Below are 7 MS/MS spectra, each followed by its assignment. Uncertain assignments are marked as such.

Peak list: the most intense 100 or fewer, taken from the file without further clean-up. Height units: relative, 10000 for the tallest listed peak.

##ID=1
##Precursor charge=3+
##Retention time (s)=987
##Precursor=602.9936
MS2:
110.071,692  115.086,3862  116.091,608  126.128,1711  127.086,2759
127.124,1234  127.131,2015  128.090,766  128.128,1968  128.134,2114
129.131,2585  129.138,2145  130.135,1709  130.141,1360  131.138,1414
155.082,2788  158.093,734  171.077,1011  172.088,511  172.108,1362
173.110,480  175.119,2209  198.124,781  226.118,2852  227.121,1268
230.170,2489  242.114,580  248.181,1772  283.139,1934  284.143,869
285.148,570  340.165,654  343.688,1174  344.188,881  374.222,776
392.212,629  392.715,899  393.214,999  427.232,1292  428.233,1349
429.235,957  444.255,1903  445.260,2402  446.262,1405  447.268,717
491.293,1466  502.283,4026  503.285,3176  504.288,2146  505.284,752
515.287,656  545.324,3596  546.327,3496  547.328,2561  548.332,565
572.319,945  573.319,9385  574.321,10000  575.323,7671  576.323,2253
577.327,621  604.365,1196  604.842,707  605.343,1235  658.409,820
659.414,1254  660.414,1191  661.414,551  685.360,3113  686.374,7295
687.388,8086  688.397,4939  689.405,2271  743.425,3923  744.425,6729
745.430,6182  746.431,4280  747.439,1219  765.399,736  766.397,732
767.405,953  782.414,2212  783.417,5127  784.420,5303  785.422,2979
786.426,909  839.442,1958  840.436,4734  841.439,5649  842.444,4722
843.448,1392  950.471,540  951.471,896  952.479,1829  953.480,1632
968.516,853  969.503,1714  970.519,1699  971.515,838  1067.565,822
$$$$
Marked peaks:
175.119  y1 +R
444.255  y4 +P(ox)GV
515.287  y5 +A
572.319  y6 +G
685.360  y7 +P(ox)
782.414  y8 +P
839.442  y9 +G
374.222  b2 +(tmt)-GS
445.260  b3 +A
502.283  b4 +G
573.319  b5 +A
743.425  b7 +LG
158.093  y1-NH3
427.232  y4-NH3
765.399  y8-NH3
950.471  y10-NH3
545.324  a5
242.114  int(P(ox)GA)
283.139  int(GPQ)
230.170  cleaved tag
126.128  reporter ion
127.124  reporter ion
127.131  reporter ion
128.128  reporter ion
128.134  reporter ion
129.131  reporter ion
129.138  reporter ion
130.135  reporter ion
130.141  reporter ion
131.138  reporter ion
284.143  int(GPQ) M+1
446.262  b3 M+1
447.268  b3 M+2
766.397  y8-NH3 M+1
Top candidate: (tmt)-GSAGALGPQGPP(ox)GAP(ox)GVR (favoured, 75%)

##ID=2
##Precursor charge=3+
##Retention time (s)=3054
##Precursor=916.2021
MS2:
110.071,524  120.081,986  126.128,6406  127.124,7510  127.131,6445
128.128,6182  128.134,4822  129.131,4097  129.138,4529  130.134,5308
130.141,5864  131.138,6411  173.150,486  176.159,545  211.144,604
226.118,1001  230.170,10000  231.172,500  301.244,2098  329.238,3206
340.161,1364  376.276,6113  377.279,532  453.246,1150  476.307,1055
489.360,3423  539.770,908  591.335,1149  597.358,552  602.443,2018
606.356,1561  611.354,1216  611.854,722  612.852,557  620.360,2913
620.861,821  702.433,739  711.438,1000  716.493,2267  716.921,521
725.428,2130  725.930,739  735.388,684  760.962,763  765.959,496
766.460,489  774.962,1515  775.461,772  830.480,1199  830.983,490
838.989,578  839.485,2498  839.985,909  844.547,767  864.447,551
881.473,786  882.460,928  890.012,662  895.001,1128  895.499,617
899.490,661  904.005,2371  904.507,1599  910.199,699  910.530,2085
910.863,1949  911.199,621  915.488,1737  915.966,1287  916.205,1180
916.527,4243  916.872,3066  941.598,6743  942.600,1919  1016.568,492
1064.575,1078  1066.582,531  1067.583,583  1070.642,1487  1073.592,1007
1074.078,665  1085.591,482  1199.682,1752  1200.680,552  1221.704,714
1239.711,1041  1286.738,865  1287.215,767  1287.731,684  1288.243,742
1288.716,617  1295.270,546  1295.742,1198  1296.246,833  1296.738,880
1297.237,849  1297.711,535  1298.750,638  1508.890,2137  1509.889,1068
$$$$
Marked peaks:
376.276  y1 +K(tmt)
489.360  y2 +I
602.443  y3 +L
716.493  y4 +N
844.547  y5 +Q
941.598  y6 +P
1070.642  y7 +E
1199.682  y8 +E
1298.750  y9 +V
1508.890  y11 +PL
329.238  b1 +(tmt)-V
476.307  b2 +F
591.335  b3 +D
838.989  b10++
611.354  b6-NH3++
765.959  b9-NH3++
830.480  b10-NH3++
895.001  b11-NH3++
1064.575  b14-NH3++
301.244  a1
910.530  parent-NH3+++
916.205  parent+++
211.144  int(PL)
226.118  int(PQ)
340.161  int(PQN)
453.246  int(PQNL)
120.081  imm(F)
230.170  cleaved tag
126.128  reporter ion
127.124  reporter ion
127.131  reporter ion
128.128  reporter ion
128.134  reporter ion
129.131  reporter ion
129.138  reporter ion
130.134  reporter ion
130.141  reporter ion
131.138  reporter ion
231.172  cleaved tag M+1
377.279  y1 M+1
611.854  b6-NH3++ M+1
766.460  b9-NH3++ M+1
830.983  b10-NH3++ M+1
895.499  b11-NH3++ M+1
910.863  parent-NH3+++ M+1
911.199  parent-NH3+++ M+2
942.600  y6 M+1
1200.680  y8 M+1
1509.889  y11 M+1
Top candidate: (tmt)-VFDE(me)FK(tmt)PLVEEPQNLIK(tmt) (probable, 85%)

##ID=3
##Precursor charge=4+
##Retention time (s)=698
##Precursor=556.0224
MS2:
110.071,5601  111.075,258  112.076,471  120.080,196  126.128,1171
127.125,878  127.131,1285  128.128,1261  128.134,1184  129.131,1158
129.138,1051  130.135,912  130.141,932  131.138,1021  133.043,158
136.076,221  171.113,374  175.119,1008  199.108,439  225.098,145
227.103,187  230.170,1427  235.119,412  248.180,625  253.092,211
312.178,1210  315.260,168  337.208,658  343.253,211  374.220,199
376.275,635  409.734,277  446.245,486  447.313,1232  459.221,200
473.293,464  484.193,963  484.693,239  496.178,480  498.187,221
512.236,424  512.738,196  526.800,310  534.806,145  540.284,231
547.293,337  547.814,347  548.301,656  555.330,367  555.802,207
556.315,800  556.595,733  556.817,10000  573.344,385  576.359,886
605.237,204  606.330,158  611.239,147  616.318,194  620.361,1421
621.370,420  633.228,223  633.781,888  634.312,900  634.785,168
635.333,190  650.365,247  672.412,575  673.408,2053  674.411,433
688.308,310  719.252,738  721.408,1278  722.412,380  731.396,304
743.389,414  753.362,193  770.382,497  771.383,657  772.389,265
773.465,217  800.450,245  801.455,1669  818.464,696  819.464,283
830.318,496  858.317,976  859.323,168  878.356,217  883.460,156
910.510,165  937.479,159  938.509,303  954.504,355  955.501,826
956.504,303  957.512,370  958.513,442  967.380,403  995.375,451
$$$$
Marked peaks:
376.275  y1 +K(tmt)
473.293  y2 +N(-nh3)
620.361  y3 +F
721.408  y4 +T
818.464  y5 +P
409.734  y5++
955.501  y6 +H
446.245  b2 +(tmt)-TD
547.293  b3 +T
634.312  b4 +S
771.383  b5 +H
512.236  b7++ +HD
633.781  b9++ +QD
800.450  y5-H2O
938.509  y6-NH3
616.318  b4-H2O
753.362  b5-H2O
606.330  a4
743.389  a5
496.178  int(HDQD)
110.071  imm(H)
120.080  imm(F)
230.170  cleaved tag
126.128  reporter ion
127.125  reporter ion
127.131  reporter ion
128.128  reporter ion
128.134  reporter ion
129.131  reporter ion
129.138  reporter ion
130.135  reporter ion
130.141  reporter ion
131.138  reporter ion
111.075  imm(H) M+1
512.738  b7++ M+1
621.370  y3 M+1
722.412  y4 M+1
772.389  b5 M+1
819.464  y5 M+1
956.504  y6 M+1
Top candidate: (tmt)-TDTSHHDQDHPTFN(-nh3)K(tmt) (favoured, 75%)

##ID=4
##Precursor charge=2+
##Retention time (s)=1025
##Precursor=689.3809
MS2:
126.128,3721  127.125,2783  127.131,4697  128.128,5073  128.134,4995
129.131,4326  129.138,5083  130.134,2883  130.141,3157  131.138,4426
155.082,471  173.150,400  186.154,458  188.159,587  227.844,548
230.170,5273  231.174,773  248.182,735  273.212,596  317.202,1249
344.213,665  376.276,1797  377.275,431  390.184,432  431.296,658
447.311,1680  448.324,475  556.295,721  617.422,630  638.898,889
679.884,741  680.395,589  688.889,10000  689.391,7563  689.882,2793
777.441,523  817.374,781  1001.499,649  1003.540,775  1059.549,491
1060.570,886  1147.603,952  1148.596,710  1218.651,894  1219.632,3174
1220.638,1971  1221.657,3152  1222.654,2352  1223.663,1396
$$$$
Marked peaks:
376.276  y1 +K(tmt)
447.311  y2 +A
617.422  y4 +GL
777.441  y5 +C(cam)
1003.540  y7 +PE
1060.570  y8 +G
317.202  b1 +(tmt)-S
817.374  b6
1001.499  b8 +LA
679.884  parent-H2O++
688.889  parent++
230.170  cleaved tag
126.128  reporter ion
127.125  reporter ion
127.131  reporter ion
128.128  reporter ion
128.134  reporter ion
129.131  reporter ion
129.138  reporter ion
130.134  reporter ion
130.141  reporter ion
131.138  reporter ion
231.174  cleaved tag M+1
689.391  parent++ M+1
Top candidate: (tmt)-SGPEC(cam)GLAK(tmt) via the M+1 peak (probable, 90%)

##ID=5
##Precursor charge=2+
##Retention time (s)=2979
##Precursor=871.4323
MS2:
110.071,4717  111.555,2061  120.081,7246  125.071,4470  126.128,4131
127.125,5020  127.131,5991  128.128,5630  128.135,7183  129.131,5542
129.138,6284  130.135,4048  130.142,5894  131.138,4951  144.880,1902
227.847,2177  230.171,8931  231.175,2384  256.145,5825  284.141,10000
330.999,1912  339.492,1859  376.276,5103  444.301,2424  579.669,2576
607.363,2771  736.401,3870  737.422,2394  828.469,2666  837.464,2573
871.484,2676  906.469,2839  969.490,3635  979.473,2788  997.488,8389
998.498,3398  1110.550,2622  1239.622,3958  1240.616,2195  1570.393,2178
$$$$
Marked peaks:
444.301  b2 +(tmt)-TL
607.363  b3 +Y
736.401  b4 +E
837.464  b5 +T
997.488  b6 +C(cam)
1110.550  b7 +I
1239.622  b8 +E
979.473  b6-H2O
969.490  a6
230.171  cleaved tag
126.128  reporter ion
127.125  reporter ion
127.131  reporter ion
128.128  reporter ion
128.135  reporter ion
129.131  reporter ion
129.138  reporter ion
130.135  reporter ion
130.142  reporter ion
131.138  reporter ion
231.175  cleaved tag M+1
998.498  b6 M+1
1240.616  b8 M+1
Top candidate: (tmt)-TLYETC(cam)IEPWLS via the M+1 peak (probable, 90%)

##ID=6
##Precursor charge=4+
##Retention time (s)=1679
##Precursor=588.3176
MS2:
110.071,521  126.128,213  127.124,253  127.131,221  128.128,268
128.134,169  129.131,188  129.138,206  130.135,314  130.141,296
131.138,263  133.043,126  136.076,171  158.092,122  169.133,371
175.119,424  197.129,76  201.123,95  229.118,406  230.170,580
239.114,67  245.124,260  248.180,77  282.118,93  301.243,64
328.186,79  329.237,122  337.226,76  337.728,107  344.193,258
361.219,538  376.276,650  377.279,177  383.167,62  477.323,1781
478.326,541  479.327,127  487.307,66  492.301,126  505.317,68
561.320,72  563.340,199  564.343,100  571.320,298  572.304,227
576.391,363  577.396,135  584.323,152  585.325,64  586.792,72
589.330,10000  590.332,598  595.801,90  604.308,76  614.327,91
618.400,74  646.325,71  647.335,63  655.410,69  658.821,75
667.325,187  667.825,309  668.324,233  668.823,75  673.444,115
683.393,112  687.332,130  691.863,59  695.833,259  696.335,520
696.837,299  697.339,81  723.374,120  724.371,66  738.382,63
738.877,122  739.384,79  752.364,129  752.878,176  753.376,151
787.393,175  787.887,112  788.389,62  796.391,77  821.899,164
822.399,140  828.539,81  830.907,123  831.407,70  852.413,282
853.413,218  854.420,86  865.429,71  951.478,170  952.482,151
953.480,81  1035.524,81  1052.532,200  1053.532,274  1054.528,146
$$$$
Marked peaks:
376.276  y1 +K(tmt)
477.323  y2 +T
576.391  y3 +V
673.444  y4 +P
337.226  y4++
329.237  b1 +(tmt)-V
492.301  b2 +Y
563.340  b3 +A
723.374  b4 +C(cam)
852.413  b5 +E
951.478  b6 +V
1052.532  b7 +T
667.325  b9++ +H(ox)Q
695.833  b10++ +G
301.243  a1
169.133  int(PV-CO)
197.129  int(PV)
201.123  int(VT)
229.118  int(EV)
282.118  int(H(ox)Q)
383.167  int(TH(ox)Q)
110.071  imm(H)
133.043  imm(C(cam))
136.076  imm(Y)
230.170  cleaved tag
126.128  reporter ion
127.124  reporter ion
127.131  reporter ion
128.128  reporter ion
128.134  reporter ion
129.131  reporter ion
129.138  reporter ion
130.135  reporter ion
130.141  reporter ion
131.138  reporter ion
377.279  y1 M+1
478.326  y2 M+1
479.327  y2 M+2
564.343  b3 M+1
577.396  y3 M+1
724.371  b4 M+1
853.413  b5 M+1
854.420  b5 M+2
952.482  b6 M+1
953.480  b6 M+2
Top candidate: (tmt)-VYAC(cam)EVTH(ox)QGLSSPVTK(tmt) (favoured, 70%)

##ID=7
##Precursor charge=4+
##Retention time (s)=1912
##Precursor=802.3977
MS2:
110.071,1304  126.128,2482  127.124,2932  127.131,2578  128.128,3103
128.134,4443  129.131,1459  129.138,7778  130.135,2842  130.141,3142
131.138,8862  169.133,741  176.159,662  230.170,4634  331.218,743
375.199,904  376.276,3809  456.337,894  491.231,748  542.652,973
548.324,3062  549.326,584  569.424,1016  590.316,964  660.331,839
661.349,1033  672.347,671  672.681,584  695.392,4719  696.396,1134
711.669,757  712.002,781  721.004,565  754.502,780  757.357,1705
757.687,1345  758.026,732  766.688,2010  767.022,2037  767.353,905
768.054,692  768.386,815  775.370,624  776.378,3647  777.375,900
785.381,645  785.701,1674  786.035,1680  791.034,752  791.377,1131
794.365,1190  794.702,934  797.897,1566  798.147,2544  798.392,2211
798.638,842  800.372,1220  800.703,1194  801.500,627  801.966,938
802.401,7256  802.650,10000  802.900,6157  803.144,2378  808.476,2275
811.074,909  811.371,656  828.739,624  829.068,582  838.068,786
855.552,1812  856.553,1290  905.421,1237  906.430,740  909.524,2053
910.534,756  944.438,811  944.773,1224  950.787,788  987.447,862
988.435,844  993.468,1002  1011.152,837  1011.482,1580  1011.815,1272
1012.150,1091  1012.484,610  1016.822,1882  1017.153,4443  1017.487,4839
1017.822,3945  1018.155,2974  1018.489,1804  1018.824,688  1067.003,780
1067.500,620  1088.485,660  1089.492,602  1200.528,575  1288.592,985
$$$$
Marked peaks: no assignments
Top candidate: none found

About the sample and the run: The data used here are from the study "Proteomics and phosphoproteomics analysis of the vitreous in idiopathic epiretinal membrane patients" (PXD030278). The specimen is from Homo sapiens. The sample: material: vitreous humor. Protease used: trypsin. Fragmentation by HCD; spectra measured on Orbitrap Exploris 480.